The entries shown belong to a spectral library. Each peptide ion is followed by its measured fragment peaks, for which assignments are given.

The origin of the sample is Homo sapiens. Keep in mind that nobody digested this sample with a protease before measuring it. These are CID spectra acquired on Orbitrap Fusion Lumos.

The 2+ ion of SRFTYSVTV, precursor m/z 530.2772
178.256 100
841.423 44 b7
513.255 40
486.689 35
508.704 34
471.738 33 b8(2+)
462.734 18 b8-H2O(2+)
219.135 17 y2
512.270 14
451.170 13
834.440 13
739.437 12
942.471 12 b8
443.755 11
499.697 9
151.074 9
178.265 8
473.259 7
453.729 7
655.324 7 b5
503.262 6
417.246 6
832.445 5
201.124 5 y2-H2O
227.176 5
738.431 4
507.699 4
465.150 4
302.150 4
495.246 4
457.741 4
487.052 4
316.188 4
431.245 4
473.182 3
557.331 3
288.203 3
151.088 2
742.356 2 b6
494.262 2
434.035 2
789.254 2
199.181 2
511.788 2
452.160 2
423.145 2
512.329 2
151.064 2
478.178 2
173.129 2
508.161 2
512.164 2
405.236 1 y4
508.238 1
893.492 1
486.295 1
592.299 1
927.426 1
411.222 1
443.064 1
814.432 1
446.232 1
429.727 1
846.441 1
Match probability: 0.98